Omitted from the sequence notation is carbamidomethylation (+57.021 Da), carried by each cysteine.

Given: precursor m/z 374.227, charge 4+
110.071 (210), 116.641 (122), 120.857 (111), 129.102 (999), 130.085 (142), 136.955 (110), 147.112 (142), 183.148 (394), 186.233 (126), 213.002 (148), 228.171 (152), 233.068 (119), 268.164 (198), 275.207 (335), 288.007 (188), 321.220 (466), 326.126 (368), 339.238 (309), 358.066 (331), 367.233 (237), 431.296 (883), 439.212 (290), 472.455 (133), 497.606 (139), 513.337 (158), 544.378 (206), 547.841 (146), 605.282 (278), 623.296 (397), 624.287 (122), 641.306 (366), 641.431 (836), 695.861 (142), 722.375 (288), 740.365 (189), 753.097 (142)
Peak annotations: 129.102 (a2+) | 431.296 (y4+) | 641.431 (y6+) | 321.220 (y6++) | 326.126 (GMH internal) | 275.207 (y2+) | 439.212 (GMHI internal) | 367.233 (PIGV internal) | 110.071 (imm(H)) | 544.378 (y5+) | 268.164 (PIG internal) | 740.365 (b7+) | 228.171 (VK internal) | 130.085 (y1-NH3+) | 147.112 (y1+)
Ranking:
1. VGMHITTIPIGVKK - 0.90
Mods: none | Formula: C68H120N18O17S | Theoretical neutral mass: 1492.8800 Da | Matched intensity: 57% | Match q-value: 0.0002 | Neutral mass: 1492.879 Da | Order taken from the database: V1-T7, G11-V12

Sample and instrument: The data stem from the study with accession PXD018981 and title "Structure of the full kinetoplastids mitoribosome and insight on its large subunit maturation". Species listed for the study: Leishmania tarentolae and Trypanosoma cruzi cruzi. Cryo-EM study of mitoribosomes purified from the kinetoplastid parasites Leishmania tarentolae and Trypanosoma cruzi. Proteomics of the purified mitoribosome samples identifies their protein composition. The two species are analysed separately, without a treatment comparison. The protein sample was treated with trypsin for digestion. Acquired on Q Exactive.